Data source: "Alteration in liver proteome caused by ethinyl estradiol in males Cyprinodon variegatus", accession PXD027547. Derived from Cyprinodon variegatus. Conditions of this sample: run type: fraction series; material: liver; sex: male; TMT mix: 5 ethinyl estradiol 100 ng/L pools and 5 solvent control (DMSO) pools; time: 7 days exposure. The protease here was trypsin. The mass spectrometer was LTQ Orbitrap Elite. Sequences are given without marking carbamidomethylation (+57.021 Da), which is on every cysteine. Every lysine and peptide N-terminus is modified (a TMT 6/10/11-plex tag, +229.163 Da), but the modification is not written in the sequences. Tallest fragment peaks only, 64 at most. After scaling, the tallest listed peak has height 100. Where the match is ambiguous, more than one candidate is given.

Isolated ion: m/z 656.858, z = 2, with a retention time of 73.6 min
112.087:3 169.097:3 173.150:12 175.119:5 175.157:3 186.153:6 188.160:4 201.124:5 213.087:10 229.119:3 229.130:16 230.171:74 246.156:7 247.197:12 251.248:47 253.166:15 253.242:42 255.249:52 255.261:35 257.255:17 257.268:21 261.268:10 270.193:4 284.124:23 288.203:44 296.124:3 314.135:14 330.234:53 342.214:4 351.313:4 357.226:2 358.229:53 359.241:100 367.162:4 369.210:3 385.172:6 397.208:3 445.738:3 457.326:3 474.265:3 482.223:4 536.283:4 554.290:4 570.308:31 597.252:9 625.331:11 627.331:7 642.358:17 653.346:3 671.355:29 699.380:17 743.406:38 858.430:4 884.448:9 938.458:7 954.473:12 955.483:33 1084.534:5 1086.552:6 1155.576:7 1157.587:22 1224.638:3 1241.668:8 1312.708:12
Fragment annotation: 246.156 y2 | 359.241 y3 | 474.265 y4 | 642.358 y6 | 743.406 y7 | 858.430 y8 | 955.483 y9 | 358.229 b1 | 570.308 b3 | 671.355 b4 | 954.473 b7 | 229.130 y2-NH3 | 342.214 y3-NH3 | 625.331 y6-NH3 | 938.458 y9-NH3 | 653.346 b4-H2O | 330.234 a1 | 1312.708 p | 169.097 internal PA | 201.124 internal DL-CO | 213.087 internal PD | 229.119 internal DL | 270.193 internal LR | 284.124 internal PAD | 296.124 internal PDT-H2O | 314.135 internal PDT | 385.172 internal DTPA | 397.208 internal PADL | 482.223 internal PDTPA | 597.252 internal PDTPAD | 112.087 Imm-R-NH3 | 230.171 intact tag
Possible peptides: {"QPDTPADLRA": "99%"}
Modified residues: only the fixed ones
Calculated mass: 1311.6986 Da
Share of listed intensity explained: 58%
Bonds covered: 7 of 9
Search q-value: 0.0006
Precursor neutral mass: 1311.701 Da